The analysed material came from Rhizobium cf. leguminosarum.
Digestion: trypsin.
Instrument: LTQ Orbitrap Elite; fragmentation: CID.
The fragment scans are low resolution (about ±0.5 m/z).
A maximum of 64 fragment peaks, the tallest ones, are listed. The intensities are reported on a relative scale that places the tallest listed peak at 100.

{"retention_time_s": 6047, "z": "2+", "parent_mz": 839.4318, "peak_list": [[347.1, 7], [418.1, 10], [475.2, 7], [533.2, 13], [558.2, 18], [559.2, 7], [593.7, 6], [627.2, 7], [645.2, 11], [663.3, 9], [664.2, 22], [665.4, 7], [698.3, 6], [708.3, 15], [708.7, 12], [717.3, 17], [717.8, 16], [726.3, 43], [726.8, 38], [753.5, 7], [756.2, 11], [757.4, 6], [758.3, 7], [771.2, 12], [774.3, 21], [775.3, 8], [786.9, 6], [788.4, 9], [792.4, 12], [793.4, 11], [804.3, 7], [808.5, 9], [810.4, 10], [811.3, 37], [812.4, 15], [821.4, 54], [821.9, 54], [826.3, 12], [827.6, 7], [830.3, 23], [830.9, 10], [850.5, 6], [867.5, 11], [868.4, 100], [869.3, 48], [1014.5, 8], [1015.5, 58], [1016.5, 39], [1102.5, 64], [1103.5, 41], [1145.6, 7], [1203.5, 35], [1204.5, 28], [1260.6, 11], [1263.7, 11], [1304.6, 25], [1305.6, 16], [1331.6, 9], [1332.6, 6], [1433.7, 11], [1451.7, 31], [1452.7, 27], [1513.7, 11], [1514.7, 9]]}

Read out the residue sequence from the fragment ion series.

A precursor at m/z 839.4318 with charge 2+ means a neutral mass of 1676.849 Da.

y series, C-terminal end first, starting from the mass of water plus a proton (19.018):
y ion 347.1: +328.1 = a gap of unknown composition
y ion 418.1: +71.0 = A
y ion 533.2: +115.1 = D
y ion 664.2: +131.0 = M
y ion 811.3: +147.1 = F
y ion 868.4: +57.1 = G
y ion 1015.5: +147.1 = F
y ion 1102.5: +87.0 = S
y ion 1203.5: +101.0 = T
y ion 1304.6: +101.1 = T
y ion 1451.7: +147.1 = F
From the end of the y ladder to the whole peptide (MH+): 226.2 = a gap that could be E + P, or L/I + L/I

The b series goes from the N-terminus, and its starting value is a proton (1.007):
b ion 475.2: +474.2 = a gap of unknown composition
b ion 663.3: +188.1 = a gap that could be G + M, or S + T
b ion 810.4: +147.1 = F
b ion 867.5: +57.1 = G
b ion 1014.5: +147.0 = F
b ion 1145.6: +131.1 = M
b ion 1260.6: +115.0 = D
b ion 1331.6: +71.0 = A
The last b ion falls 328.2 short of MH+ minus water, which corresponds to a gap of unknown composition

Reading, N- to C-terminus: <gap 226.2>FTTSFGFMDA<gap 328.1> (unresolved stretches are given as masses).

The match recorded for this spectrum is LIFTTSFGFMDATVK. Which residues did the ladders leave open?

Gap 226.2 -> LI (226.168)
Gap 328.1 -> TVK (328.211)
The peptide's calculated mass is 1676.848 Da.

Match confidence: 99%
Marked peaks: 347.1 y3 | 418.1 y4 | 475.2 b4 | 533.2 y5 | 558.2 b5-H2O | 559.2 b5-H2O isotope | 645.2 b6-H2O | 663.3 b6 | 664.2 y6 | 665.4 y6 isotope | 717.3 y13-H2O^2+ | 726.3 y13^2+ | 792.4 b7-H2O | 810.4 b7 | 811.3 y7 | 812.4 y7 isotope | 830.3 parent-H2O^2+ | 867.5 b8 | 868.4 y8 | 869.3 y8 isotope | 1014.5 b9 | 1015.5 y9 | 1016.5 y9 isotope | 1102.5 y10 | 1103.5 y10 isotope | 1145.6 b10 | 1203.5 y11 | 1204.5 y11 isotope | 1260.6 b11 | 1304.6 y12 | 1305.6 y12 isotope | 1331.6 b12 | 1332.6 b12 isotope | 1433.7 y13-H2O | 1451.7 y13 | 1452.7 y13 isotope | 1513.7 b14-H2O | 1514.7 b14-H2O isotope